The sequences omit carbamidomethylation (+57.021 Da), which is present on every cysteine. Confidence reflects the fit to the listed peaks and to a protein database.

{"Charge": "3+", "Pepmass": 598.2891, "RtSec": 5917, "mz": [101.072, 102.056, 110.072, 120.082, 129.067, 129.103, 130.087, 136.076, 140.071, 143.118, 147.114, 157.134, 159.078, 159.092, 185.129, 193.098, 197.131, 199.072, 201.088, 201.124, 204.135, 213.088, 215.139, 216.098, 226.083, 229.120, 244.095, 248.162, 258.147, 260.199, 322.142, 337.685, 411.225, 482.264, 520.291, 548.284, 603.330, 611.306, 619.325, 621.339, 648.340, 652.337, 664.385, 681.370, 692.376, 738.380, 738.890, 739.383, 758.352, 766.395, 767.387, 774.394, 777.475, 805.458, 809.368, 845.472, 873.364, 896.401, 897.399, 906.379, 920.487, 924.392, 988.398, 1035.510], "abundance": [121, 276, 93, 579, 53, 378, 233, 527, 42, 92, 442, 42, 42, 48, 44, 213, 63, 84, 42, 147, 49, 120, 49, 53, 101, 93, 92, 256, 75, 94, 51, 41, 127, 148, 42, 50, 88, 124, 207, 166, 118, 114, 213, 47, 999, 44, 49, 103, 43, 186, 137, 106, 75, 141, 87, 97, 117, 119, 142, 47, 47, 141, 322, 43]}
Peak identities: Imm-E = 102.056, y1-H2O = 129.103, y1-NH3 = 130.087, Imm-Y = 136.076, y1 = 147.114, AI-CO internal = 157.134, AI internal = 185.129, EA internal = 201.088, IS internal = 201.124, ID internal = 229.120, y2 = 248.162, b6-H2O²⁺ = 337.685, y3 = 411.225, y4 = 482.264, b4 = 520.291, b5-H2O = 603.330, y5 = 611.306, b5 = 621.339, a6 = 664.385, b6 = 692.376, b7 = 805.458, y7-CH4SO = 809.368, y7 = 873.364, b8 = 920.487, y8 = 988.398, b9 = 1035.510
ID: YRISTAIDDM[+15.9949]EAYTK - confident, 99%
Modified residues: oxidation on M10
Monoisotopic mass: 1791.8349 Da
Matched intensity: 57%
Backbone bonds with an ion: 11 of 14
Species: Homo sapiens
Measured neutral mass: 1791.845 Da
Order taken from the database: Y1-S4

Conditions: The analysed material came from Homo sapiens. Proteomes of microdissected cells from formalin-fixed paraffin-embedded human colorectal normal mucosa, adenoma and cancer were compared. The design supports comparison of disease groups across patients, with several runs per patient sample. Sample details: material: colorectal tissue, microdissected cells (FFPE); clinical group: adenoma. Proteolysis: trypsin. How were the ions fragmented? By HCD.